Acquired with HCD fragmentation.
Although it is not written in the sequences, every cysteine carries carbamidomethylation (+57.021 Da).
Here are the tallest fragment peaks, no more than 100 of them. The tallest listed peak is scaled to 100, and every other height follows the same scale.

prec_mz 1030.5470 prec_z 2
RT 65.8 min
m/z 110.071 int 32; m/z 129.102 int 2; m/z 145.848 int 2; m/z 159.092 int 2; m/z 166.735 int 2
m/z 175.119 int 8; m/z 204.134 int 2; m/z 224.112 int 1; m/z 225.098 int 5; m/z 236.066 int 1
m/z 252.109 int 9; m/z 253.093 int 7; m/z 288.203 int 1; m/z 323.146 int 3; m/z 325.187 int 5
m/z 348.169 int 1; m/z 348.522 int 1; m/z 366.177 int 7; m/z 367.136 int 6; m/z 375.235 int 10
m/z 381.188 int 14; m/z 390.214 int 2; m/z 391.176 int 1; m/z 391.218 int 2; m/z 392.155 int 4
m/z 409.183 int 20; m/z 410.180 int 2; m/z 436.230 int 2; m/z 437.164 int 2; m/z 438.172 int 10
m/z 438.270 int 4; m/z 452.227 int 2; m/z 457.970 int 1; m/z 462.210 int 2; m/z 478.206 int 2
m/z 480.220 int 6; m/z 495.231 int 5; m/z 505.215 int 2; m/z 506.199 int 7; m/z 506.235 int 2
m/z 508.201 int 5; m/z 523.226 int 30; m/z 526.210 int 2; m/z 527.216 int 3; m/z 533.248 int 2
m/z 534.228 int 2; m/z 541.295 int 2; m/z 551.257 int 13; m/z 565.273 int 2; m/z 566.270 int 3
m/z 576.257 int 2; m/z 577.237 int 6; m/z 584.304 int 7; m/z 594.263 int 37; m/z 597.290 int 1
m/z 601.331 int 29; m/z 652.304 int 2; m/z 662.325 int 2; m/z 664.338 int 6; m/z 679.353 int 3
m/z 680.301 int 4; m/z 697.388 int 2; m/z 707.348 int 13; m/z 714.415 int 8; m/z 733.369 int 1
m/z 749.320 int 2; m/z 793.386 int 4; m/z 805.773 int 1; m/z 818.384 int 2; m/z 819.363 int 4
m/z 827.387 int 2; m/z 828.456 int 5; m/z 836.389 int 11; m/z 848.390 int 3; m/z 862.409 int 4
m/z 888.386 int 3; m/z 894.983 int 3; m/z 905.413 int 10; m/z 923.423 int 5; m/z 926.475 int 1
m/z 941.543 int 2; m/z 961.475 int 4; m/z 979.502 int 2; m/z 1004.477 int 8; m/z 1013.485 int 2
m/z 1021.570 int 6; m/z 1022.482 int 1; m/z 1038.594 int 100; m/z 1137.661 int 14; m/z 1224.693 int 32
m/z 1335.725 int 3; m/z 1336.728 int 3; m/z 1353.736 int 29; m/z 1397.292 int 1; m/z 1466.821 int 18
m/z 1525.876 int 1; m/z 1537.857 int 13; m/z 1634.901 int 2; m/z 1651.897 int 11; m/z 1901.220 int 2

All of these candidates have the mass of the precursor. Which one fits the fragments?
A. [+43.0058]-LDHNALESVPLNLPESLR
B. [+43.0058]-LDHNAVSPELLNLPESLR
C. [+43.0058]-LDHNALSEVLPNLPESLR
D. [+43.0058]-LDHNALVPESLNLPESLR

Best fit: A
b and y ion matches: 22 for A, 14 for B, 19 for C and 16 for D.

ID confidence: 99%
Fragment matches: 1038.594 is y9 | 594.263 is b5 | 1224.693 is y11 | 110.071 is Imm-H | 523.226 is b4 | 1353.736 is y12 | 601.331 is y5 | 409.183 is b3 | 1466.821 is y13 | 1137.661 is y10 | 381.188 is a3 | 1537.857 is y14 | 707.348 is b6 | 836.389 is b7 | 1651.897 is y15 | 375.235 is y3 | 438.172 is internal-DHNA | 905.413 is b8-H2O | 252.109 is internal-HN | 1004.477 is b9-H2O | 175.119 is y1 | 714.415 is y6 | 584.304 is y5-NH3 | 506.199 is b4-NH3 | 253.093 is internal-DH | 367.136 is internal-DHN | 577.237 is b5-NH3 | 1021.570 is y9-NH3 | 828.456 is y7 | 225.098 is internal-DH-CO | 495.231 is a4 | 325.187 is internal-PLN | 923.423 is b8 | 438.270 is internal-PLNL | 819.363 is b7-NH3 | 323.146 is internal-HNA | 1336.728 is y12-H2O 13C | 1335.725 is y12-H2O | 894.983 is y16++ | 566.270 is a5 | 679.353 is a6 | 129.102 is a1 | 941.543 is y8 | 697.388 is y6-NH3 | 505.215 is b4-H2O | 576.257 is b5-H2O | 818.384 is b7-H2O | 436.230 is internal-HNAL | 1022.482 is b9 | 224.112 is internal-HN-CO | 288.203 is y2 | 391.176 is b3-H2O